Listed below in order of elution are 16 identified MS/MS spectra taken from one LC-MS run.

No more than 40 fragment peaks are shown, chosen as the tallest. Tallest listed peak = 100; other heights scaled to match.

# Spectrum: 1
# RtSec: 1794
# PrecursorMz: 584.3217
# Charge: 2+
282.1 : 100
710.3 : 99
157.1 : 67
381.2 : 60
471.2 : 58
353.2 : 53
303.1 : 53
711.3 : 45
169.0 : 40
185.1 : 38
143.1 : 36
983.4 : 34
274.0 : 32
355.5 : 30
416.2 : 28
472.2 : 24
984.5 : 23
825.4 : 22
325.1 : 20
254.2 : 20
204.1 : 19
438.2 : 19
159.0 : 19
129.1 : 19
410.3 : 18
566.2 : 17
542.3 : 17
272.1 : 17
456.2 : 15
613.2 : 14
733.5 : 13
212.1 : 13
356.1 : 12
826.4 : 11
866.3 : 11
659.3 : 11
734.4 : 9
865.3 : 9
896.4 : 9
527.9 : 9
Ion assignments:
ion	m/z
y4	471.2
y5	542.3
y6	613.2
y7	710.3
y8	825.4
y9	896.4
y10	983.4
b2	185.1
b3	272.1
y1-H2O	129.1
b3-H2O	254.2
b4-H2O	325.1
a2	157.1
y3-H2O or y7++	356.1
y4 iso1	472.2
y7 iso1	711.3
y8 iso1	826.4
y10 iso1	984.5
Potential peptides:
* ALSADPAAPNLK [99%]

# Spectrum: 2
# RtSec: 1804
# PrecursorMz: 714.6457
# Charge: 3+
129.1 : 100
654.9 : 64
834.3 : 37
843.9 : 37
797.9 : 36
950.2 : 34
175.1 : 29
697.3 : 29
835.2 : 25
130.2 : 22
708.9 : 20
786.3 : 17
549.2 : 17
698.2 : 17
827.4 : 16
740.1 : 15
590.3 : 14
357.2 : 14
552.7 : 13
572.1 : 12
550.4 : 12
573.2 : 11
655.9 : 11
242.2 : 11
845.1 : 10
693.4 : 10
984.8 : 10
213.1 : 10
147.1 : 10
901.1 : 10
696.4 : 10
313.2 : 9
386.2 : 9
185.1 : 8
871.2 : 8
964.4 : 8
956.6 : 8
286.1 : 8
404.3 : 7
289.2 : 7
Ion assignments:
ion	m/z
y1	175.1
y3	289.2
y5	549.2
y12++	654.9
y14++	786.3
y16++	901.1
b6	572.1
b8	834.3
b14++	740.1
b16++	871.2
b19++	984.8
precursor-H2O+++	708.9
b8 iso1	835.2
Potential peptides:
* GGARDDFDSGNRDDDFLGGR [90%]

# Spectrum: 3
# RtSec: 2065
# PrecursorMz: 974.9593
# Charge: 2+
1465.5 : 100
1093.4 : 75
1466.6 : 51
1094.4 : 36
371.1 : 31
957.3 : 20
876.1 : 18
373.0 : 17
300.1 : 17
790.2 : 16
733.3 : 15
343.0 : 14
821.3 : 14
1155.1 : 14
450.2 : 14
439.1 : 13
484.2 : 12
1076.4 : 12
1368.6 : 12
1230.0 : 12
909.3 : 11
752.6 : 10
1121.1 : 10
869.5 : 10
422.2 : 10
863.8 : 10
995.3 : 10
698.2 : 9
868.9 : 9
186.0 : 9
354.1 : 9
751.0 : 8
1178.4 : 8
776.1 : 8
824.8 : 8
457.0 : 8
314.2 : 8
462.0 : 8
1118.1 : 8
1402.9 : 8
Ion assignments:
ion	m/z
y11	909.3
y13	1093.4
y15	1368.6
y16	1465.5
y16++	733.3
y17++	790.2
b2	186.0
b3	300.1
b4	371.1
b5	484.2
y13-NH3	1076.4
b4-NH3	354.1
y13 iso1	1094.4
y16 iso1	1466.6
Potential peptides:
* GQNALPFQPSSSSSSGGGGAR [90%]

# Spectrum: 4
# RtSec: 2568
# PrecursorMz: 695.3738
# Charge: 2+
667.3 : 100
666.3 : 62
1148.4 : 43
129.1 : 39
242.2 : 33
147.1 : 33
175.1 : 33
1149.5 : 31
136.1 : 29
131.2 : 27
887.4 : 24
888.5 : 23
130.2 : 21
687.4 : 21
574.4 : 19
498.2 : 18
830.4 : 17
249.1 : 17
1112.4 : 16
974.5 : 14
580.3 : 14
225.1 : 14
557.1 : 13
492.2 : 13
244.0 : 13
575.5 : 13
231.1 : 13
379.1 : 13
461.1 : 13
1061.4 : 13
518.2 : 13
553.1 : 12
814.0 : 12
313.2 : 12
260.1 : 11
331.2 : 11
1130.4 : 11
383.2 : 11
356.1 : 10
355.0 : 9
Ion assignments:
ion	m/z
y1	147.1
y3	379.1
y4	492.2
y7	830.4
y8	887.4
y9	974.5
y11	1148.4
b2	242.2
b11	1112.4
y1-H2O	129.1
y2-H2O	260.1
b2-NH3	225.1
y11 iso1	1149.5
Potential peptides:
* IQSSSGPLQITMK [99%]

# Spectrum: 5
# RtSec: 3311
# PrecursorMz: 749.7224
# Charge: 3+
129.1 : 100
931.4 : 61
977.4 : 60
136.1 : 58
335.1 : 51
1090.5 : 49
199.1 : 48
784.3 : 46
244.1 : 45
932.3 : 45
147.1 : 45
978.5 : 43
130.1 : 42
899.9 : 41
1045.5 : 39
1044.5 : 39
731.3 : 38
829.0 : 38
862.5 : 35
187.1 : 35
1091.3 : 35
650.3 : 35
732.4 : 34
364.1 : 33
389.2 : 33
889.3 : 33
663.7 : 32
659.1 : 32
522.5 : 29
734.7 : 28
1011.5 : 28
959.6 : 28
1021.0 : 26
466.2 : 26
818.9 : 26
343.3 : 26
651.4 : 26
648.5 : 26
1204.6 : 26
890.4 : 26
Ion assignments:
ion	m/z
y1	147.1
y7	862.5
y8	977.4
y9	1090.5
y11++	659.1
b2	187.1
b3	343.3
b8	784.3
b9	931.4
b9++	466.2
b10	1044.5
b10++	522.5
y1-H2O	129.1
y8-H2O	959.6
b14-H2O++	734.7
b9 iso1	932.3
y8 iso1	978.5
y9 iso1	1091.3
Potential peptides:
* EGRPSGEAFIILDTEEDLKK [90%]

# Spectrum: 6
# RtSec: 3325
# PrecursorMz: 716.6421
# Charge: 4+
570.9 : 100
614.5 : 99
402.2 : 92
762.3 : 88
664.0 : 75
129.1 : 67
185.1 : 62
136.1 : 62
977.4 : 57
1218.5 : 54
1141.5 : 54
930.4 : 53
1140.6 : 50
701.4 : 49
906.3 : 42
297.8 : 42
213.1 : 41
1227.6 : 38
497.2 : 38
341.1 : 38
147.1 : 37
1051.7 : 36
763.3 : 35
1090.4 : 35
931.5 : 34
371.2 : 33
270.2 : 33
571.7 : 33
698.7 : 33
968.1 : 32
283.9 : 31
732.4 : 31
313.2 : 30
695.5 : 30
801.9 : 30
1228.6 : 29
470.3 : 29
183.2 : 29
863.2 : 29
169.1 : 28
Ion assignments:
ion	m/z
y1	147.1
y4	402.2
y9	930.4
y11	1140.6
y11++	570.9
y12	1227.6
y12++	614.5
y13++	664.0
y15++	801.9
y20++	1051.7
y20+++	701.4
b5	497.2
b6++	297.8
b8	762.3
y6-H2O++	313.2
y20-H2O+++	695.5
Imm-Y	136.1
b8 iso1	763.3
y9 iso1	931.5
y12 iso1	1228.6
Potential peptides:
* ASKPLPPAPASDEYLVSPITGEKIPASK [90%]

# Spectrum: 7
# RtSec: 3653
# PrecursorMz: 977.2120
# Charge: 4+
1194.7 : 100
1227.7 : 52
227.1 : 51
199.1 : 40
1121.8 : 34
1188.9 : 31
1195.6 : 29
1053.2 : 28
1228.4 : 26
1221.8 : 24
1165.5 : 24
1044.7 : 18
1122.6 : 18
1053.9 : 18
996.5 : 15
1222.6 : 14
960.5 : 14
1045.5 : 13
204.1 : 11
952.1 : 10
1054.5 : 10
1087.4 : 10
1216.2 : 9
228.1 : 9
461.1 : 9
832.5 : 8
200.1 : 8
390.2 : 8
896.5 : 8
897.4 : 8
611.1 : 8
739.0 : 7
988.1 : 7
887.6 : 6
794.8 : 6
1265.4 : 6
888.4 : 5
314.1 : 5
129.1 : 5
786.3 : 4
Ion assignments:
ion	m/z
y2	204.1
y4	390.2
y5	461.1
y11++	611.1
y16++	896.5
y17++	960.5
y18++	996.5
y19++	1053.2
y29+++	1087.4
y31+++	1165.5
y32+++	1194.7
y33+++	1227.7
b2	227.1
b14++	794.8
y1-H2O	129.1
a2	199.1
b8 or y15++	832.5
y28+++ or y19-NH3++	1044.7
y30+++ or b20++	1121.8
b22++ or y33-NH3+++	1221.8
Potential peptides:
* LLVSMCQGNRDENQNVNAQQAEQDAQRLYQAGEGK [99%]

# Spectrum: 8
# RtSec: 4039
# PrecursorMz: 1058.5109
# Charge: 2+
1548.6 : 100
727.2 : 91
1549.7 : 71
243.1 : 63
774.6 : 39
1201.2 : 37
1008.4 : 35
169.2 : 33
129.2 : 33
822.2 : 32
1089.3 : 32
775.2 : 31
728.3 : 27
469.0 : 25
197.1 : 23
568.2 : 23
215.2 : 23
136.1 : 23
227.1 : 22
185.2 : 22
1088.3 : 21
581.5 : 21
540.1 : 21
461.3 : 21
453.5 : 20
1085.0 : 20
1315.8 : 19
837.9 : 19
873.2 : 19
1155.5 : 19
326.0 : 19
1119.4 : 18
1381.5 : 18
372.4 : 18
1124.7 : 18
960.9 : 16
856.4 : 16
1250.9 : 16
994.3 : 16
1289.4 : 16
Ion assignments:
ion	m/z
y7	727.2
y8	856.4
y10	1088.3
y14	1548.6
y14++	774.6
y16++	873.2
b2	243.1
b4	469.0
b5	568.2
a5	540.1
Imm-Y	136.1
y7 iso1	728.3
y14 iso1	1549.7
Potential peptides:
* IEEPVPSYLCEEPPEGTVK [90%]

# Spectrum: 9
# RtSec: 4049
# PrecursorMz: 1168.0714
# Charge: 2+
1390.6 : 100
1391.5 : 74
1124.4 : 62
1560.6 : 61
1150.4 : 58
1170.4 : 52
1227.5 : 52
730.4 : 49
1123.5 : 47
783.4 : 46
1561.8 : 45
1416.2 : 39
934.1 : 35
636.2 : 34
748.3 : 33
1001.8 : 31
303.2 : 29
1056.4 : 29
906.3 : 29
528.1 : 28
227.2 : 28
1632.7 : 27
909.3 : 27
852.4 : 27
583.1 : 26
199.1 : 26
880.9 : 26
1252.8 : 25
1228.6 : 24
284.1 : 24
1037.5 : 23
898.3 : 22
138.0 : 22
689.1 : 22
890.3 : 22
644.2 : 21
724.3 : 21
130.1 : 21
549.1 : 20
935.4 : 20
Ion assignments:
ion	m/z
y7	724.3
y8	852.4
y9	909.3
y10	1056.4
y11	1170.4
y12	1227.5
y13	1390.6
y15	1560.6
b2	227.2
y1-NH3	130.1
y6-NH3	636.2
b5-H2O	528.1
a2	199.1
y12 iso1	1228.6
y13 iso1	1391.5
y15 iso1	1561.8
Potential peptides:
* IIMTSSAAGIYGNFGQANYSAAK [90%]

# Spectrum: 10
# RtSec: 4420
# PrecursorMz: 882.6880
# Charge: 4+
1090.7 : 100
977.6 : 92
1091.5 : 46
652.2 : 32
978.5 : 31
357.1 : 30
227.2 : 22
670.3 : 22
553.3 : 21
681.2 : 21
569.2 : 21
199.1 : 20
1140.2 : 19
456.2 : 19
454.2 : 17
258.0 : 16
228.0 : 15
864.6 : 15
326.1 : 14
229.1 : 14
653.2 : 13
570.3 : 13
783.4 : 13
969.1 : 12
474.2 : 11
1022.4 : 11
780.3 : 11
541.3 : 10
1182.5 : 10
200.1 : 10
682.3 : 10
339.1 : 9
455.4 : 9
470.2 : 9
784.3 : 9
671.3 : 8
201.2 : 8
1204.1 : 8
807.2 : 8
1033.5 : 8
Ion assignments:
ion	m/z
y4	474.2
y6	670.3
y7	807.2
y10	1182.5
y15++	864.6
y17++	977.6
y17+++	652.2
y19++	1090.7
y20++	1140.2
y21++	1204.1
b3	357.1
b4	456.2
b5	569.2
b9	1022.4
y2-NH3	258.0
b3-H2O	339.1
y6 iso1	671.3
Potential peptides:
* VEQVLPVEQVQVPEPESSELEMEDHPVAQQK [90%]

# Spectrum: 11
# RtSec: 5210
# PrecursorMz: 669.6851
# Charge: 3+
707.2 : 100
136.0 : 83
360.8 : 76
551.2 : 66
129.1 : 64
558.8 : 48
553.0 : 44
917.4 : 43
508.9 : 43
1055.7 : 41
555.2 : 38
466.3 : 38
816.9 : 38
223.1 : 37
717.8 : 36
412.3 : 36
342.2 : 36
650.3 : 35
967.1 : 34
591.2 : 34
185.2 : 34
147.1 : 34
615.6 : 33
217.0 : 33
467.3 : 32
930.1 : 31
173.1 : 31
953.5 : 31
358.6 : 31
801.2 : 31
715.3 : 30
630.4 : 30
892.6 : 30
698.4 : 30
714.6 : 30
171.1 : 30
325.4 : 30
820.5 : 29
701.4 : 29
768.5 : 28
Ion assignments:
ion	m/z
y5	551.2
y6	650.3
y6++	325.4
y7	707.2
y8	820.5
y17+++	615.6
b5	630.4
b8	953.5
b9++	558.8
b17++	917.4
a2	223.1
Imm-Y	136.0
Potential peptides:
* YSHLEPILYALGVGMSTR [90%]

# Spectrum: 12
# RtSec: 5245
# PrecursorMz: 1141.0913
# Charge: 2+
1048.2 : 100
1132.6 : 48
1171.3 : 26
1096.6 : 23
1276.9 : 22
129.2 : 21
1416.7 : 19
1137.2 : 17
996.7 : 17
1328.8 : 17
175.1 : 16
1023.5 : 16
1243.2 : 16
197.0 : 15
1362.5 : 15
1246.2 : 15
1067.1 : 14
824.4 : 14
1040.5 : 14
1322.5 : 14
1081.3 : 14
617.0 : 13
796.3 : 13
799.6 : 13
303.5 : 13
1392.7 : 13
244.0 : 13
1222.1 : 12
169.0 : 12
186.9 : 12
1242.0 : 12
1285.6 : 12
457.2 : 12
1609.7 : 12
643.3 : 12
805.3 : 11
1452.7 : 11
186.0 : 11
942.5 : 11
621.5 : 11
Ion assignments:
ion	m/z
y1	175.1
y5	643.3
y8	942.5
y11	1285.6
y12	1416.7
y17++	1048.2
b2	186.9
b8	996.7
y18-H2O++	1096.6
b2-H2O	169.0
b11-NH3	1322.5
Potential peptides:
* ADREVFFMNTQSIVQLVQR [90%]

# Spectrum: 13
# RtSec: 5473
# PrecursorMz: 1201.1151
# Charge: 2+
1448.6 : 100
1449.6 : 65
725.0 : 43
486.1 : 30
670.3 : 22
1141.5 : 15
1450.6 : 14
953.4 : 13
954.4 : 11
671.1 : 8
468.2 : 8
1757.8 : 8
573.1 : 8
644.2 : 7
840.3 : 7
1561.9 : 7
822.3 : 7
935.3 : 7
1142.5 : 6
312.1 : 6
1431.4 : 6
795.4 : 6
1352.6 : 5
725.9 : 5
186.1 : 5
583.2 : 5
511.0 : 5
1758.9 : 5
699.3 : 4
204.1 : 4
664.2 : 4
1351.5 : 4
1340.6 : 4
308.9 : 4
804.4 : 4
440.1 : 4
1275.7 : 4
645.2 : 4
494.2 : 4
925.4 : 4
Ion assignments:
ion	m/z
y5	573.1
y6	670.3
y10	1141.5
y12	1351.5
y13	1448.6
y13++	725.0
y16	1757.8
b7	644.2
b9	840.3
b10	953.4
b6-H2O	511.0
b9-H2O	822.3
b10-H2O	935.3
b14-NH3	1340.6
a10	925.4
b7 iso1	645.2
y6 iso1	671.1
y10 iso1	1142.5
y13 iso1	1449.6
y16 iso1	1758.9
Potential peptides:
* ASPSSVDPVIPPIPMNEPPPGFR [90%]

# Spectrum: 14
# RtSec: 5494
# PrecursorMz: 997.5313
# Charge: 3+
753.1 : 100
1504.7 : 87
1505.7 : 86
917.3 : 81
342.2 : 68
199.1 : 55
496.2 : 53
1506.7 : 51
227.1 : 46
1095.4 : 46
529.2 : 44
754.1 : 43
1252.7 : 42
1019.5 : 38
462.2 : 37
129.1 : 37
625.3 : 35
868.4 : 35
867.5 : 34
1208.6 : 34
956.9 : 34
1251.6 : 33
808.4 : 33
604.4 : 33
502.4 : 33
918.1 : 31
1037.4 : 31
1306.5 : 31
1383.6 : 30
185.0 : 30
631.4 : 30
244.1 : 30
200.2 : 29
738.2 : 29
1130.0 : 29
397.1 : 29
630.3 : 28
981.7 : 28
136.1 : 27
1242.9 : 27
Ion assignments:
ion	m/z
y5	529.2
y6	630.3
y9	1019.5
y11++	604.4
y12	1306.5
y14	1504.7
y14++	753.1
y14+++	502.4
y16++	867.5
y19++	1037.4
y24++	1251.6
b2	227.1
b3	342.2
y21-NH3++	1130.0
a2	199.1
b9 or y17++	917.3
y24-H2O++ or y24-NH3++	1242.9
y14 iso1	1505.7
Potential peptides:
* LLDFGGLSNLQVTQPTVGMNFKTPRGTV [90%]

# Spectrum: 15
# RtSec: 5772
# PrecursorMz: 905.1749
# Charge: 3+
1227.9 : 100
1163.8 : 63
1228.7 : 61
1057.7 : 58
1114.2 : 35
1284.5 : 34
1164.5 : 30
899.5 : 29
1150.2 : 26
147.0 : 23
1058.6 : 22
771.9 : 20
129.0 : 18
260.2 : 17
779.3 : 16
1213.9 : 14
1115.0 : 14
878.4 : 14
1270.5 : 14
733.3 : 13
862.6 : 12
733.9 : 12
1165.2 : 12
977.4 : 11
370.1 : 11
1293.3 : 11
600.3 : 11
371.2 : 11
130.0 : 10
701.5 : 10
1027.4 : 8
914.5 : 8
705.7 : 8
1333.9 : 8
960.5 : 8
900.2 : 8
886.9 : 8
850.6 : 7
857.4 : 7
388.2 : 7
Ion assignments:
ion	m/z
y1	147.0
y2	260.2
y3	388.2
y5	600.3
y19+++	733.3
y20+++	771.9
y23++	1293.3
y23+++	862.6
b2	129.0
b20++	1057.7
b20+++	705.7
b21++	1114.2
b22++	1163.8
b23++	1227.9
b24++	1284.5
y3-H2O	370.1
y9-NH3	1027.4
precursor-H2O+++	899.5
Potential peptides:
* GAGTDDSTLIRIIVTRSEIDLVQIK [90%]

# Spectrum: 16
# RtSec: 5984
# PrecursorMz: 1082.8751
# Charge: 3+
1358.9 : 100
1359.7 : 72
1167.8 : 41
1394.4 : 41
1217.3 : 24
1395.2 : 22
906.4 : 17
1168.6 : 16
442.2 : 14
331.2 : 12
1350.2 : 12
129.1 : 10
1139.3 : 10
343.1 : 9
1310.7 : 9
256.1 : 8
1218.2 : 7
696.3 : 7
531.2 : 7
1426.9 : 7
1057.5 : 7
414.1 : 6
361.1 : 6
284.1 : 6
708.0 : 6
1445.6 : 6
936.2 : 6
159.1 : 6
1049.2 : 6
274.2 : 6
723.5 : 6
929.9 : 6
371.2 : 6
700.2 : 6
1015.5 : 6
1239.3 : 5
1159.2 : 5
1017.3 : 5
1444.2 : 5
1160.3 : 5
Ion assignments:
ion	m/z
y2	331.2
y16++	936.2
y18++	1057.5
y19++	1139.3
y20++	1167.8
y21++	1217.3
y23++	1358.9
y23+++	906.4
y24++	1394.4
y24+++	929.9
y25++	1444.2
y27+++	1015.5
b3	274.2
b4	361.1
b6	531.2
b3-H2O	256.1
b4-H2O	343.1
b5-H2O	442.2
y23-NH3++ or y23-H2O++	1350.2
Imm-W	159.1
Potential peptides:
* SDASVAPWVGYNEEETIQQQILALSADRR [90%]

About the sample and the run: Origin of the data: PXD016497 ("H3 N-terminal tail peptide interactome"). The analysed material came from Xenopus laevis. Sample details: material: egg extract; extract: biotinylated H3.3 N-terminal tail peptide pull-down, streptavidin beads. Enzyme used for proteolysis: trypsin. Fragmentation: HCD; instrument: Orbitrap Fusion. The fragment scans are low resolution (about ±0.5 m/z).